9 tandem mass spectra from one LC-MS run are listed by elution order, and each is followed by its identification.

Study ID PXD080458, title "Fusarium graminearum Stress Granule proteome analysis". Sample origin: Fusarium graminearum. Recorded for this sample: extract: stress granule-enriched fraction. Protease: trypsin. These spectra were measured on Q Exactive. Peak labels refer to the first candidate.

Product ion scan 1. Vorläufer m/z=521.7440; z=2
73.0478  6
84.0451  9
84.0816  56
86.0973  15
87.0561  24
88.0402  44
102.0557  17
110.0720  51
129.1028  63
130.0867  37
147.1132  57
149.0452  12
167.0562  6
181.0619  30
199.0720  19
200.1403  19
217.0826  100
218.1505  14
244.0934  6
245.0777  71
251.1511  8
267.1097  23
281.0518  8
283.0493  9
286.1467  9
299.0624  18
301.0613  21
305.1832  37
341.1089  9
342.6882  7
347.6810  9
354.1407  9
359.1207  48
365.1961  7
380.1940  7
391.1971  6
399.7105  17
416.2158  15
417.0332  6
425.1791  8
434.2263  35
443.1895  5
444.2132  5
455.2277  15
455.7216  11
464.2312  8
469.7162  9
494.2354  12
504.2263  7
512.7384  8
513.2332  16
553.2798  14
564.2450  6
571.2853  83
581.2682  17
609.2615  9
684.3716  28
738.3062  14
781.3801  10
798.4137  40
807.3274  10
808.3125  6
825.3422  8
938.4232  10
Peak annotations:
ion	m/z
y1	147.1132
y2	218.1505
y3	305.1832
y4	434.2263
y5	571.2853
y5^2	286.1467
y6	684.3716
y6^2	342.6882
y7	798.4137
y7^2	399.7105
y8^2	464.2312
b2	245.0777
b3	359.1207
b5	609.2615
b6	738.3062
b7	825.3422
y1-H2O	129.1028
y1-NH3	130.0867
y2-H2O	200.1403
y4-H2O	416.2158
y5-H2O	553.2798
y7-NH3	781.3801
y7-NH3^2	391.1971
y8-H2O^2	455.2277
y8-NH3^2	455.7216
b3-H2O	341.1089
b7-H2O	807.3274
b7-NH3	808.3125
a1	88.0402
a2	217.0826
a5	581.2682
precursor-H2O^2	512.7384
precursor-NH3^2	513.2332
int EN	244.0934
int LH	251.1511
int HE	267.1097
int HES	354.1407
int NLH	365.1961
int LHE	380.1940
int HESA	425.1791
int ENLH	494.2354
imm(E-H2O)	84.0451
imm(K-NH3)	84.0816
imm(L/I)	86.0973
imm(N)	87.0561
imm(E)	102.0557
imm(H)	110.0720
Sequence: DENLHESAK
Conf.: very strong

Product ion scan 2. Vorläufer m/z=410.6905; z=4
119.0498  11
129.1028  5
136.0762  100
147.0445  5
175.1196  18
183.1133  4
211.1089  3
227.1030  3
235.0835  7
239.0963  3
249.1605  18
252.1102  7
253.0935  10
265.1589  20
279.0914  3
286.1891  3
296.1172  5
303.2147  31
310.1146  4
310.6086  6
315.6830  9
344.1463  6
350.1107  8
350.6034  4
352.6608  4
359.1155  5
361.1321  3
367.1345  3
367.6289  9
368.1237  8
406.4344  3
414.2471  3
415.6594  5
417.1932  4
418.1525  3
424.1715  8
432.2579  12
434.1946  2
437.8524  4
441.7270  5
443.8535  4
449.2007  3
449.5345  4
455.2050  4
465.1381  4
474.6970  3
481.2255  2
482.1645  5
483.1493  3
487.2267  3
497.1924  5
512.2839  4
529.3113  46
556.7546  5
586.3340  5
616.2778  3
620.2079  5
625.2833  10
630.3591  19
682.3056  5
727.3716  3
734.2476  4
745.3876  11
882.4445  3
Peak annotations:
ion	m/z
y1	175.1196
y2	303.2147
y3	432.2579
y4	529.3113
y4^2	265.1589
y5	630.3591
y5^2	315.6830
y6	745.3876
y7	882.4445
y7^2	441.7270
y9^2	556.7546
y10^2	625.2833
y10^3	417.1932
y11^2	682.3056
y11^3	455.2050
y2-NH3	286.1891
y3-H2O	414.2471
y4-NH3	512.2839
y6-H2O	727.3716
y10-H2O^2	616.2778
b8-NH3^2	497.1924
a2	249.1605
precursor-NH3^4	406.4344
int PE	227.1030
int NH	252.1102
int HD	253.0935
int NHD	367.1345
int HDD	368.1237
int NHDD	482.1645
int DDHD	483.1493
imm(Y)	136.0762
Sequence: YLNHDDHDTPEKR
Conf.: very strong

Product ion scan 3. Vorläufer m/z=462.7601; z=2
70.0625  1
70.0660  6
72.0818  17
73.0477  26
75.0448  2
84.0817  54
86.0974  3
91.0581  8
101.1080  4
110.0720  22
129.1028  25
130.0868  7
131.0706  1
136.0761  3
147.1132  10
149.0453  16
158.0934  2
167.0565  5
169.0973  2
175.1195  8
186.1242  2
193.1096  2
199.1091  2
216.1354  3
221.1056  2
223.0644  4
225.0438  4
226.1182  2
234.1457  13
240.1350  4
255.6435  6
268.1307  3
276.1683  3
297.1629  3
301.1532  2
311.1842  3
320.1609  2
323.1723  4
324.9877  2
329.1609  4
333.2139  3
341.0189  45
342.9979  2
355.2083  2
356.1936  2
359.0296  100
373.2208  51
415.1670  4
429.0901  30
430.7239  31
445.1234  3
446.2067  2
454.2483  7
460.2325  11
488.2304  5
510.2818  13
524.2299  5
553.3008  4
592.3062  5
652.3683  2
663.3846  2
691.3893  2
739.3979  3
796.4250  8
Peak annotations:
ion	m/z
y1	147.1132
y2	234.1457
y3	333.2139
y5	553.3008
y6	652.3683
y7	739.3979
y8	796.4250
b2	186.1242
b6	592.3062
y1-H2O	129.1028
y1-NH3	130.0868
y2-H2O	216.1354
b2-NH3	169.0973
a1	101.1080
precursor-NH3^2	454.2483
imm(V)	72.0818
imm(K-NH3)	84.0817
imm(Y)	136.0761
Sequence: KGSVGYVSK
Conf.: strong

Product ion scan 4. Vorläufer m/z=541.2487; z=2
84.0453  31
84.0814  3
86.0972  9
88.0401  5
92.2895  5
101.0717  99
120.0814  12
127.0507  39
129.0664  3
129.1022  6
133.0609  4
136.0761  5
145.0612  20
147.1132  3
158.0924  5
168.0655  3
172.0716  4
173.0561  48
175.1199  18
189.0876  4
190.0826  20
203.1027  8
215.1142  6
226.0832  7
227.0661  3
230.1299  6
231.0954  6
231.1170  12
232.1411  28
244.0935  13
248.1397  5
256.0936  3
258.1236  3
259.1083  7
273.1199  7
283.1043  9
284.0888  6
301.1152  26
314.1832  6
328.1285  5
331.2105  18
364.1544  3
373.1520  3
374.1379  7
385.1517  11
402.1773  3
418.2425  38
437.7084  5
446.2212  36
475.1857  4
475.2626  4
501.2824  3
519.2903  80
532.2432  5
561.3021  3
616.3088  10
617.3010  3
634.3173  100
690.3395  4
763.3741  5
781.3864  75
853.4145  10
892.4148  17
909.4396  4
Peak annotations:
ion	m/z
y1	175.1199
y2	232.1411
y3	331.2105
y4	418.2425
y5	519.2903
y6	634.3173
y7	781.3864
y8	909.4396
b2	173.0561
b3	301.1152
y1-NH3	158.0924
y2-NH3	215.1142
y3-NH3	314.1832
y5-H2O	501.2824
y6-H2O	616.3088
y7-H2O	763.3741
y8-NH3	892.4148
y8-H2O^2	446.2212
b3-H2O	283.1043
b3-NH3	284.0888
a2	145.0612
a3	273.1199
precursor-H2O^2	532.2432
int TS	189.0876
int DQ	244.0935
int FDT	364.1544
imm(Q-NH3)	84.0453
imm(D)	88.0401
imm(Q)	101.0717
imm(F)	120.0814
Sequence: GDQFDTSVGR
Conf.: very strong

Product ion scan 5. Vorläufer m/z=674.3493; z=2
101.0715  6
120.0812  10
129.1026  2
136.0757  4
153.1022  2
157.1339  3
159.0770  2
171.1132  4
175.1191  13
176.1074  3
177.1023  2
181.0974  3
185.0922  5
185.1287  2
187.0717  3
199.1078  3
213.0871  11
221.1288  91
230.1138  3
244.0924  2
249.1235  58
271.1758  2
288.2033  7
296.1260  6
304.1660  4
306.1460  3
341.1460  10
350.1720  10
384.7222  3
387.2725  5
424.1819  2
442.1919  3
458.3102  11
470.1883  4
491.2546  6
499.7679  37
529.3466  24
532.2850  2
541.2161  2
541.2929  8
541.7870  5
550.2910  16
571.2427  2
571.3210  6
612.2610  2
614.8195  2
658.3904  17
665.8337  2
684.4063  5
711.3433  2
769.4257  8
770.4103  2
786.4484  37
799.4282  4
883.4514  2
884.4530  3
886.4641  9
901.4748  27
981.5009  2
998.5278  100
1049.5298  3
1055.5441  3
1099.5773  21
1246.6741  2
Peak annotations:
ion	m/z
y1	175.1191
y2	288.2033
y3	387.2725
y4	458.3102
y5	529.3466
y6	658.3904
y7	786.4484
y8	901.4748
y9	998.5278
y9^2	499.7679
y10	1099.5773
y10^2	550.2910
b2	249.1235
b3	350.1720
y2-NH3	271.1758
y7-NH3	769.4257
y7-H2O^2	384.7222
y8-NH3	884.4530
y9-NH3	981.5009
y9-NH3^2	491.2546
y11-H2O^2	614.8195
a2	221.1288
precursor-NH3^2	665.8337
int AV	171.1132
int TP-H2O	181.0974
int PD-CO	185.0922
int TP	199.1078
int PD	213.0871
int DQ	244.0924
int PDQ	341.1460
int TPDQ	442.1919
int PDQE	470.1883
int PDQEAA	612.2610
imm(Q)	101.0715
imm(F)	120.0812
Sequence: TFTPDQEAAVIR
Conf.: very strong
Another precursor seems to contribute: DANYSDLPEVAR [z=2] - b2 187.0717, y5 571.3210, y6 684.4063, y7 799.4282, y8 886.4641, y9 1049.5298

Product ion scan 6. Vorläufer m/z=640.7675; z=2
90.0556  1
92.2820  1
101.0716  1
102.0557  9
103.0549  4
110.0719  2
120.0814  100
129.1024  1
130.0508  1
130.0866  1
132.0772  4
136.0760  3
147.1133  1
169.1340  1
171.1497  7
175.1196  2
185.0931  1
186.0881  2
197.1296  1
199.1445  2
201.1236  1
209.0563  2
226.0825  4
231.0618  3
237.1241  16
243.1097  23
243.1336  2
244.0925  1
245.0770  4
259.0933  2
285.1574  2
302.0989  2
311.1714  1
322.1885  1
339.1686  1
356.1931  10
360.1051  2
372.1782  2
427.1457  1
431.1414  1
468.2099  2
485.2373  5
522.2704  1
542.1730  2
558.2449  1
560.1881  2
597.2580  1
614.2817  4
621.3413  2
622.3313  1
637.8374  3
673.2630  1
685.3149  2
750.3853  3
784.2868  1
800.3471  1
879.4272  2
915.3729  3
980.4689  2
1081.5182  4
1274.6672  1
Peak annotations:
ion	m/z
y1	90.0556
y2	237.1241
b2	243.1097
b3	356.1931
b4	485.2373
b5	614.2817
b6	685.3149
b7	800.3471
b8	915.3729
b2-NH3	226.0825
b3-NH3	339.1686
b4-NH3	468.2099
b5-NH3	597.2580
int DD	231.0618
int IE	243.1336
int DE	245.0770
int EE	259.0933
int ADD	302.0989
int DDE	360.1051
int IEE	372.1782
int EADD	431.1414
imm(Q)	101.0716
imm(E)	102.0557
imm(F)	120.0814
Sequence: NQIEEADDEFA
Conf.: very strong

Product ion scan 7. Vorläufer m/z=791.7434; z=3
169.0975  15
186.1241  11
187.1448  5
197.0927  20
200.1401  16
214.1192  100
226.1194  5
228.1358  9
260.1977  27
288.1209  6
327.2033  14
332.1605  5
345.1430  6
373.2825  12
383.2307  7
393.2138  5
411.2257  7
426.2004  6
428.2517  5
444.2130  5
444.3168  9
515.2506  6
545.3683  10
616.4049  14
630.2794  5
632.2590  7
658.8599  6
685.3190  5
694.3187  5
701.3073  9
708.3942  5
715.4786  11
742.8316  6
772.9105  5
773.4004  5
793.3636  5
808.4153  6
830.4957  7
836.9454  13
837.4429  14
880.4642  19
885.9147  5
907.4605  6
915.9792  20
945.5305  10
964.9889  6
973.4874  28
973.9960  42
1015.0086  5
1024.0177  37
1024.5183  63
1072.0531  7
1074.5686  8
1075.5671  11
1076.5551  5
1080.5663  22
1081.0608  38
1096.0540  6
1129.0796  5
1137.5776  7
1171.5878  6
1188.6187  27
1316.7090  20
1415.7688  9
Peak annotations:
ion	m/z
y2	260.1977
y3	373.2825
y3^2	187.1448
y4	444.3168
y5	545.3683
y6	616.4049
y7	715.4786
y8	830.4957
y9	945.5305
y10	1074.5686
y11	1188.6187
y12	1316.7090
y12^2	658.8599
y13	1415.7688
y13^2	708.3942
y14^2	772.9105
y16^2	836.9454
y17^2	880.4642
y18^2	915.9792
y19^2	973.4874
y20^2	1024.0177
y21^2	1080.5663
y22^2	1137.5776
b2	214.1192
b3	327.2033
b4	428.2517
y11-NH3	1171.5878
y18-NH3^2	907.4605
y19-NH3^2	964.9889
y20-H2O^2	1015.0086
y21-NH3^2	1072.0531
y22-NH3^2	1129.0796
b2-NH3	197.0927
b4-NH3	411.2257
a2	186.1241
int NL-CO	200.1401
int NL	228.1358
int TDA	288.1209
int SGAE	345.1430
int NLTD	444.2130
y16^2 isotope	837.4429
y19^2 isotope	973.9960
y20^2 isotope	1024.5183
y10 isotope	1075.5671
y21^2 isotope	1081.0608
Sequence: VNLTDASGAEVKNEDDVATAILK
Conf.: very strong

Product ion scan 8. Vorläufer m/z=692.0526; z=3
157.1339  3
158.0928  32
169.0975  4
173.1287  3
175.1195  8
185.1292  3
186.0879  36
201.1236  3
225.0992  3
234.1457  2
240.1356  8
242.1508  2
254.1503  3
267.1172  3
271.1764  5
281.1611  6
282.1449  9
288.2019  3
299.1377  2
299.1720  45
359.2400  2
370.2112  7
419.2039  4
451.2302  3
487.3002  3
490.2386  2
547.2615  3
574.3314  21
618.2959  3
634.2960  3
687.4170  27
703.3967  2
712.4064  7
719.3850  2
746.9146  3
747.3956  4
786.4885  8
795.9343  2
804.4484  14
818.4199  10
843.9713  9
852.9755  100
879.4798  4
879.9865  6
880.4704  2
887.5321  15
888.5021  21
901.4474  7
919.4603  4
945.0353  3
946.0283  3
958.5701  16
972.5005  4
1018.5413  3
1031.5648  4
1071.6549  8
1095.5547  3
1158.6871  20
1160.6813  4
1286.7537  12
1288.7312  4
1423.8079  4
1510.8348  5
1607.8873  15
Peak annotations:
ion	m/z
y1	175.1195
y2	288.2019
y3	359.2400
y4	487.3002
y5	574.3314
y6	687.4170
y7	786.4885
y8	887.5321
y9	958.5701
y10	1071.6549
y11	1158.6871
y12	1286.7537
y13	1423.8079
y13^2	712.4064
y14	1510.8348
y15	1607.8873
y15^2	804.4484
y16^2	852.9755
y17^2	888.5021
y18^2	945.0353
b2	186.0879
b3	299.1720
b4	370.2112
y13-H2O^2	703.3967
y14-H2O^2	746.9146
y15-NH3^2	795.9343
y16-H2O^2	843.9713
y17-NH3^2	879.9865
b3-H2O	281.1611
b3-NH3	282.1449
a2	158.0928
a3	271.1764
int AI-CO	157.1339
int AP	169.0975
int SL-CO	173.1287
int AI	185.1292
int SL	201.1236
int SH	225.0992
int PPSH	419.2039
int PPSHQ	547.2615
int PPSHQS	634.2960
Sequence: NAIAPPSHQSLATVLSQALR
Conf.: very strong

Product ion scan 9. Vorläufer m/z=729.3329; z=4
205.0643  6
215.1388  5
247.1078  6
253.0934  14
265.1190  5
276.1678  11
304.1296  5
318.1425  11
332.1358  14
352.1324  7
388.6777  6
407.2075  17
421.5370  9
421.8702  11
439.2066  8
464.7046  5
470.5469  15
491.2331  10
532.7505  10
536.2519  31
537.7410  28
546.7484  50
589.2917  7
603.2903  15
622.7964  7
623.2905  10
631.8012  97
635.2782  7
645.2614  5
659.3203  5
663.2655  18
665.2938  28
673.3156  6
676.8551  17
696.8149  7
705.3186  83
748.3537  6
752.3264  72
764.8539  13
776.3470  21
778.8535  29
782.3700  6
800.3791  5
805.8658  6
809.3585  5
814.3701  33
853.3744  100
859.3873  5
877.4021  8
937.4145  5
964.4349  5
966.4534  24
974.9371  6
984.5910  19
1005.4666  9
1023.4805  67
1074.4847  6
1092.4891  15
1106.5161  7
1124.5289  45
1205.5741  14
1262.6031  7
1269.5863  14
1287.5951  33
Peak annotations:
ion	m/z
y2	276.1678
y3	407.2075
y4	536.2519
y5	665.2938
y6	752.3264
y7	853.3744
y8	966.4534
y9	1023.4805
y10	1124.5289
y11	1287.5951
b2	253.0934
b5	663.2655
b5^2	332.1358
b6	776.3470
b6^2	388.6777
b7	877.4021
b7^2	439.2066
b8	964.4349
b9	1092.4891
b9^2	546.7484
b10	1205.5741
b10^2	603.2903
b11	1262.6031
b11^2	631.8012
b11^3	421.5370
b12^2	705.3186
b12^3	470.5469
b13^2	778.8535
b14^2	814.3701
b17^2	974.9371
y9-H2O	1005.4666
y10-H2O	1106.5161
y11-H2O	1269.5863
b5-H2O	645.2614
b7-H2O	859.3873
b9-H2O	1074.4847
b9-H2O^2	537.7410
b11-H2O^2	622.7964
b11-NH3^2	623.2905
b14-NH3^2	805.8658
b16-H2O^2	937.4145
a6	748.3537
int GM[Oxidation]	205.0643
int IT	215.1388
int YT-H2O	247.1078
int YT	265.1190
int GM[Oxidation]F	352.1324
b11^3 isotope	421.8702
Sequence: HDWSHITSQIGM[Oxidation]FAYTGLTSEEMTR
Conf.: very strong